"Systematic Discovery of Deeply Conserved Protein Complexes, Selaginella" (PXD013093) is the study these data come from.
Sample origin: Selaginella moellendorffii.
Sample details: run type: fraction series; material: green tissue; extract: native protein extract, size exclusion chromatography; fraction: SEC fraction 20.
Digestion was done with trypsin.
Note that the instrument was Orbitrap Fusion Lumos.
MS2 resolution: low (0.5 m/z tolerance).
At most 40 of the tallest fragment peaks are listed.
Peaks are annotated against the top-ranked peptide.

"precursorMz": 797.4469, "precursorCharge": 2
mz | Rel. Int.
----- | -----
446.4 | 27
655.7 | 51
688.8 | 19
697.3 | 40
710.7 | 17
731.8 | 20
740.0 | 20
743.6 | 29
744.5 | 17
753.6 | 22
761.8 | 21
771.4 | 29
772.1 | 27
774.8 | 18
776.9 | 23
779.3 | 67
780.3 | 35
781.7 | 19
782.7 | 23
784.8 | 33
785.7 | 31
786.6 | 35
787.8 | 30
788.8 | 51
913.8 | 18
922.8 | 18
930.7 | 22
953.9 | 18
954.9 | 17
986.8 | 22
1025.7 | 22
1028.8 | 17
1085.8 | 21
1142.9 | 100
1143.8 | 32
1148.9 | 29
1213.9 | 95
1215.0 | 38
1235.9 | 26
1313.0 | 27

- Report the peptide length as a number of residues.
  Residues: 17.

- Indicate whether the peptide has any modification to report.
  No, there is none to report.

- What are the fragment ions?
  [(446.4, "y4"), (743.6, "y7"), (744.5, "y7 iso1"), (788.8, "prec-H2O++"), (913.8, "y9"), (922.8, "b11"), (1028.8, "y10"), (1085.8, "y11"), (1142.9, "y12"), (1143.8, "y12 iso1"), (1148.9, "b13"), (1213.9, "y13"), (1215.0, "y13 iso1"), (1235.9, "b14"), (1313.0, "y14")]

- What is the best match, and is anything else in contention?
  * APLVAGGDGIALLSPDK	99%

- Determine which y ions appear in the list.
  y4, y7, y9, y10, y11, y12, y13 and y14.

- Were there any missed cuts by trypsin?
  It has none.

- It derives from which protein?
  SMP-30/Gluconolactonase/LRE-like region domain-containing protein (SELMODRAFT_104693, D8RXU0), residues 230 to 246 (shared; other genes: 1).